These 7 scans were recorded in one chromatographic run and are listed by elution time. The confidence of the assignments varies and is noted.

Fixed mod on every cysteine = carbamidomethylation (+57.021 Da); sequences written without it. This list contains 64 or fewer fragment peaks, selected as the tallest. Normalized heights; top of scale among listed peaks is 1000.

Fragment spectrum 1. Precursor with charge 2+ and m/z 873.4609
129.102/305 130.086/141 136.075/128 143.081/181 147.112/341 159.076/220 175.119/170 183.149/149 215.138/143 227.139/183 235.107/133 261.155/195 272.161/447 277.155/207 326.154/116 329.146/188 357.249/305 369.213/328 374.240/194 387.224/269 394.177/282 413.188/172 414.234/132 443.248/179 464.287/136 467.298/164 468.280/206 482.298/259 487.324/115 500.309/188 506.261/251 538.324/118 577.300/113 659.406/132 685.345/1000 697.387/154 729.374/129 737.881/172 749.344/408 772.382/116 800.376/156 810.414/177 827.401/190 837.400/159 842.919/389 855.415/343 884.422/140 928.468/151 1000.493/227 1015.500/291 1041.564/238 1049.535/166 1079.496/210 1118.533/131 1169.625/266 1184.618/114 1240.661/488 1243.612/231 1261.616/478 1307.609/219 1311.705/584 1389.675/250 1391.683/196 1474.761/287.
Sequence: no confident match

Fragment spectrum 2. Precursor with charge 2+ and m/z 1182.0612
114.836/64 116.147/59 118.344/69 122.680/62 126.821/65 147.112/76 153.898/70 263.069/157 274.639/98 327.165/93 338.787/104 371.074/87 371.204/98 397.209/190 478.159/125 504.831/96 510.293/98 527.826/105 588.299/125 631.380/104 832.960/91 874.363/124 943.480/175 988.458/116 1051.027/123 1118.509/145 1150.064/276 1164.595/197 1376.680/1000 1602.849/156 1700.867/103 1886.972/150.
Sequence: M[Oxidation]DTNPGELIPEEYRKP[Oxidation]GEGAK
P(correct): 35%
Alternative assignments: something unlisted 65%
Fragment matches:
m/z 1376.680: y12
m/z 1150.064: p-CH4SO++
m/z 397.209: PGEL internal
m/z 943.480: y17++
m/z 263.069: b2
m/z 1602.849: y14
m/z 478.159: b4
m/z 874.363: b8
m/z 1051.027: y19++
m/z 510.293: PGELI internal
m/z 147.112: y1

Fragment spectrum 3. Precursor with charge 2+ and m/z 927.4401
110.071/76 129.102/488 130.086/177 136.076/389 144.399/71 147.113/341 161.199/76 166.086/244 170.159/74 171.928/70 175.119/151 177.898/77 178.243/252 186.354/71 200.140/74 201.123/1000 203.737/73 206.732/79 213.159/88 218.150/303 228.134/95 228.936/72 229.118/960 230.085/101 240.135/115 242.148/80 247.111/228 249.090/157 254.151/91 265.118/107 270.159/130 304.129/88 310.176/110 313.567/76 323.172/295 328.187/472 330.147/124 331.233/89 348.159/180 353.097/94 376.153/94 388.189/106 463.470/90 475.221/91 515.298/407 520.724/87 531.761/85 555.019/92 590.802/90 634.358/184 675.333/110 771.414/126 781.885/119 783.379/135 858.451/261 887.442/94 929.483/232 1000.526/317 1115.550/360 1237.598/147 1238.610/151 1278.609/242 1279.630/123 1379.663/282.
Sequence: DIVM[Oxidation]TYDAASHTW[Oxidation]IAK
P(correct): 75%
Alternative assignments: something unlisted 25%
Fragment matches:
m/z 201.123: a2
m/z 229.118: b2
m/z 129.102: y1-H2O
m/z 328.187: b3
m/z 515.298: y4-H2O
m/z 136.076: immonium Y
m/z 1115.550: y10
m/z 147.113: y1
m/z 1000.526: y9
m/z 218.150: y2
m/z 1379.663: y12
m/z 858.451: y7
m/z 1278.609: y11
m/z 929.483: y8
m/z 247.111: VM[Oxidation] internal
m/z 634.358: y5
m/z 348.159: VM[Oxidation]T internal
m/z 130.086: y1-NH3
m/z 249.090: M[Oxidation]T internal
m/z 771.414: y6
m/z 330.147: VM[Oxidation]T-H2O internal
m/z 310.176: b3-H2O
m/z 675.333: b6-CH4SO
m/z 265.118: TY internal
m/z 475.221: b4
m/z 331.233: y3
m/z 304.129: TW[Oxidation] internal
m/z 213.159: IV internal
m/z 110.071: immonium H
m/z 200.140: y2-H2O

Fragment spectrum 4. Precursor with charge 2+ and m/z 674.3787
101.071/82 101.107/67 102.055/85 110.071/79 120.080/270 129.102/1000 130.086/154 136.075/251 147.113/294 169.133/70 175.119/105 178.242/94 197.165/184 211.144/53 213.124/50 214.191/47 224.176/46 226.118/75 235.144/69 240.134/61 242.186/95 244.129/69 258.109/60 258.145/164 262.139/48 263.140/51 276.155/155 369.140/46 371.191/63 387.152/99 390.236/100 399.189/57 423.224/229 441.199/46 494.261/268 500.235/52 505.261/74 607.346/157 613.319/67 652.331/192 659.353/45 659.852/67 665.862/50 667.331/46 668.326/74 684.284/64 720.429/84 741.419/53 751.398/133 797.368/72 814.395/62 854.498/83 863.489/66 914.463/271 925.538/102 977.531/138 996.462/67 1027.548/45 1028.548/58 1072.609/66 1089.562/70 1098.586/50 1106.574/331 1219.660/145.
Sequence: KIENE[Methyl]LLAFEK
P(correct): 90%
Alternative assignments: nothing close
Precursor mass error: -1.3 ppm; Bond coverage: 10 of 10; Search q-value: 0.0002
Fragment matches:
m/z 129.102: y1-H2O
m/z 1106.574: y9
m/z 147.113: y1
m/z 120.080: immonium F
m/z 494.261: y4
m/z 423.224: y3
m/z 258.145: y2-H2O
m/z 607.346: y5
m/z 276.155: y2
m/z 130.086: y1-NH3
m/z 1219.660: y10
m/z 977.531: y8
m/z 925.538: b8
m/z 387.152: ENE[Methyl] internal
m/z 242.186: b2
m/z 102.055: immonium E
m/z 720.429: y6
m/z 854.498: b7
m/z 101.107: a1
m/z 863.489: y7
m/z 1072.609: b9
m/z 371.191: NE[Methyl]L internal
m/z 258.109: NE[Methyl] internal
m/z 741.419: b6
m/z 500.235: IENE[Methyl] internal
m/z 665.862: p-NH3++
m/z 214.191: a2
m/z 224.176: b2-H2O
m/z 369.140: ENE[Methyl]-H2O internal

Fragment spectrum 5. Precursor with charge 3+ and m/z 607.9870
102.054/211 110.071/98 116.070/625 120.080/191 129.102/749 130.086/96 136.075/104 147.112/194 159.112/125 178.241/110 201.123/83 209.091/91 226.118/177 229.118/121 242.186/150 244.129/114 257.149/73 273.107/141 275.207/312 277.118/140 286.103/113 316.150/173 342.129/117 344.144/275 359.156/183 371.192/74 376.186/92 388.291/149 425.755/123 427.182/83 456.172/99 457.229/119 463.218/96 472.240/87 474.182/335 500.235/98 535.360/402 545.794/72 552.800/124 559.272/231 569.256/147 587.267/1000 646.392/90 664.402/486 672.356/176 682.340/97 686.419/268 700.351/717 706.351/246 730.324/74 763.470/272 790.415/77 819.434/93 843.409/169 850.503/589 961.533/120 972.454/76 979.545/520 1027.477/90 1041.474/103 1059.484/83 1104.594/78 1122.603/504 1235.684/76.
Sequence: DKDDIIE[Methyl]ESVEFLKK
P(correct): 90%
Alternative assignments: nothing close
Precursor mass error: -0.9 ppm; Bond coverage: 13 of 14; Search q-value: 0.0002
Fragment matches:
m/z 587.267: b5
m/z 129.102: y1-H2O
m/z 700.351: b6
m/z 850.503: y7
m/z 979.545: y8
m/z 1122.603: y9
m/z 664.402: y5
m/z 535.360: y4
m/z 474.182: b4
m/z 275.207: y2
m/z 344.144: DDI internal
m/z 763.470: y6
m/z 559.272: a5
m/z 102.054: immonium E
m/z 147.112: y1
m/z 120.080: immonium F
m/z 359.156: b3
m/z 226.118: b2-H2O
m/z 672.356: a6
m/z 316.150: ESV internal
m/z 843.409: b7
m/z 242.186: LK internal
m/z 388.291: y3
m/z 569.256: b5-H2O
m/z 273.107: E[Methyl]E internal
m/z 277.118: EF internal
m/z 552.800: y9-H2O++
m/z 425.755: y7++
m/z 229.118: DI internal
m/z 961.533: y8-H2O
m/z 457.229: DDII internal
m/z 342.129: b3-NH3
m/z 244.129: b2
m/z 1041.474: b9-H2O
m/z 456.172: b4-H2O
m/z 682.340: b6-H2O
m/z 130.086: y1-NH3
m/z 463.218: SVEF internal
m/z 376.186: VEF internal
m/z 646.392: y5-H2O
m/z 472.240: KDDI internal
m/z 201.123: DI-CO internal
m/z 1059.484: b9
m/z 1104.594: y9-H2O
m/z 972.454: b8
m/z 1235.684: y10
m/z 257.149: IE[Methyl] internal

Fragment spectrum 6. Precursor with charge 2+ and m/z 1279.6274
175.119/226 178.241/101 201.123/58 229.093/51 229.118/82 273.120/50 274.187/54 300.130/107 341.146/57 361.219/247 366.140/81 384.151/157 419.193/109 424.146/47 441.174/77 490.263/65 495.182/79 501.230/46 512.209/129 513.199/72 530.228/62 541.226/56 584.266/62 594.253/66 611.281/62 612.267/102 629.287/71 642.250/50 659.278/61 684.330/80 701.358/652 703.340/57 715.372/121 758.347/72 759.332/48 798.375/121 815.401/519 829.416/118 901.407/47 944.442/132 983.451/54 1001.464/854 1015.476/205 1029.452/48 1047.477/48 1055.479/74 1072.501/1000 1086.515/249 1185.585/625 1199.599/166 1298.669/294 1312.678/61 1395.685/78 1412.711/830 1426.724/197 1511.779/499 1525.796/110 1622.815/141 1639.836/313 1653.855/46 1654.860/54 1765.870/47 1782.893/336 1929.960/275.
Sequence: VETNGGAFE[Methyl]QVNLLAGENPNESVR
P(correct): 90%
Alternative assignments: nothing close
Precursor mass error: -0.2 ppm; Bond coverage: 18 of 23; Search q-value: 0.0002
Fragment matches:
m/z 1072.501: y10
m/z 1001.464: y9
m/z 1412.711: y13
m/z 701.358: y6
m/z 1185.585: y11
m/z 815.401: y7
m/z 1511.779: y14
m/z 1782.893: y16
m/z 1639.836: y15
m/z 1298.669: y12
m/z 1929.960: y17
m/z 361.219: y3
m/z 175.119: y1
m/z 1622.815: y15-NH3
m/z 944.442: y8
m/z 798.375: y7-NH3
m/z 419.193: FE[Methyl]Q internal
m/z 300.130: NGGA internal
m/z 612.267: b7-NH3
m/z 229.118: b2
m/z 684.330: y6-NH3
m/z 1395.685: y13-NH3
m/z 1055.479: y10-NH3
m/z 758.347: b8-H2O
m/z 629.287: b7
m/z 490.263: y4
m/z 611.281: b7-H2O
m/z 201.123: a2
m/z 341.146: ENP internal
m/z 541.226: b6-NH3
m/z 983.451: y9-H2O
m/z 274.187: y2
m/z 229.093: NGG internal
m/z 273.120: TNG internal
m/z 759.332: b8-NH3
m/z 1047.477: b10
m/z 901.407: b9-H2O
m/z 1765.870: y16-NH3
m/z 501.230: b5

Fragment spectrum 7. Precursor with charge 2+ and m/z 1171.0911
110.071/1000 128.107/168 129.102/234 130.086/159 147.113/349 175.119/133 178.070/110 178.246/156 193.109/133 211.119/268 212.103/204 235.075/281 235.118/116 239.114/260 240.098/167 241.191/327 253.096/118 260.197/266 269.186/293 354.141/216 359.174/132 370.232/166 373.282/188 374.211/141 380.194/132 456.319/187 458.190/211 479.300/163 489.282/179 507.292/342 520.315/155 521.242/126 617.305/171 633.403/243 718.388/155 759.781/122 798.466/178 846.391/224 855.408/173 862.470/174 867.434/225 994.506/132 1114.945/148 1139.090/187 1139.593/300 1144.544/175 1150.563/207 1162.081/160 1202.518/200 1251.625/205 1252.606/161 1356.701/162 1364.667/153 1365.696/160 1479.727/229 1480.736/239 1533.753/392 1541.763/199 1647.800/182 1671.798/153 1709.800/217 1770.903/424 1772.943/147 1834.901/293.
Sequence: [Acetyl]-IITHPNFNGNTLDNDIM[Oxidation]LIK
P(correct): 80%
Alternative assignments: something unlisted 20%
Fragment matches:
m/z 110.071: immonium H
m/z 1770.903: y16-CH4SO
m/z 147.113: y1
m/z 507.292: b4
m/z 241.191: a2
m/z 1139.593: p-CH4SO++ 13C
m/z 269.186: b2
m/z 1834.901: y16
m/z 211.119: TH-CO internal
m/z 260.197: y2
m/z 239.114: TH internal
m/z 633.403: y5
m/z 1480.736: b13 13C
m/z 129.102: y1-H2O
m/z 1479.727: b13
m/z 846.391: b15-NH3++
m/z 458.190: LDND internal
m/z 1150.563: b10
m/z 212.103: PN internal
m/z 373.282: y3
m/z 456.319: y4-CH4SO
m/z 1139.090: p-CH4SO++
m/z 489.282: b4-H2O
m/z 862.470: y7
m/z 617.305: b11-H2O++
m/z 128.107: a1
m/z 370.232: b3
m/z 479.300: a4
m/z 1162.081: p-H2O++
m/z 130.086: y1-NH3
m/z 718.388: b6
m/z 520.315: y4
m/z 374.211: IM[Oxidation]L internal
m/z 359.174: PNF internal
m/z 235.118: HP internal

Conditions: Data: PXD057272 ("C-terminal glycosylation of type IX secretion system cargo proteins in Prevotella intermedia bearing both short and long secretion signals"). Taxon: Prevotella intermedia ATCC 25611 = DSM 20706. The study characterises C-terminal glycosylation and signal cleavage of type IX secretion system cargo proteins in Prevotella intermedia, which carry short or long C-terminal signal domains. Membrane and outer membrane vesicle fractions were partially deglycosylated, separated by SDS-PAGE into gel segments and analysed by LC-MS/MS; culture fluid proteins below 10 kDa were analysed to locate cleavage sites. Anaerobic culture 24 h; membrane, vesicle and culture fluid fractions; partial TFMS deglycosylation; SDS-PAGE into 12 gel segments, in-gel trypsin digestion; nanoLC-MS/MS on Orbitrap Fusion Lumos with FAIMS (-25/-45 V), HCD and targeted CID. Conditions of this sample: strain: ATCC 25611; medium: brain-heart infusion and tryptic soy broth with hemin, vitamin K and cysteine; time: 24 h growth. Enzyme: trypsin. Instrument of acquisition: Orbitrap Fusion Lumos.